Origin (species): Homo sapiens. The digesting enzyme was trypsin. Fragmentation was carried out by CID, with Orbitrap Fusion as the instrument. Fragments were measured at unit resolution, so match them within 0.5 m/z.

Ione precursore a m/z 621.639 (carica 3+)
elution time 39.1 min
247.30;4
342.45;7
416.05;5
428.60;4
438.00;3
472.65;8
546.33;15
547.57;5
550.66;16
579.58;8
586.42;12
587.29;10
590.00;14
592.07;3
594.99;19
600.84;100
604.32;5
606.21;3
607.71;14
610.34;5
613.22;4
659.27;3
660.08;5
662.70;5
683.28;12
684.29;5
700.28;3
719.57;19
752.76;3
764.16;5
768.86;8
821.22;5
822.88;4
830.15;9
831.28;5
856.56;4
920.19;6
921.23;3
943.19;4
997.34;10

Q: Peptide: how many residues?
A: 15 amino acid residues.

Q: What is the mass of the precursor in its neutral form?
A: It comes to 1861.895 Da, via (m/z − 1.00728) × 3.

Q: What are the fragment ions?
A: y10++ at 550.66, y5+ at 546.33, y11++ at 607.71, y6+ at 683.28, y7+ at 830.15, y8++ at 472.65, b7+ at 920.19, b5+ at 764.16, y7+ isotope at 831.28, b6+ at 821.22, y6+ isotope at 684.29, y8+ at 943.19, b7+ isotope at 921.23, y13++ at 700.28, b10++ at 659.27, b3+ at 592.07

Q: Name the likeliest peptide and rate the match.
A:
  [+229.1629]-SM[+15.9949]QGDGVLFHGEGQR - very high

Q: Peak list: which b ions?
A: b3, b5, b6, b7 and b10.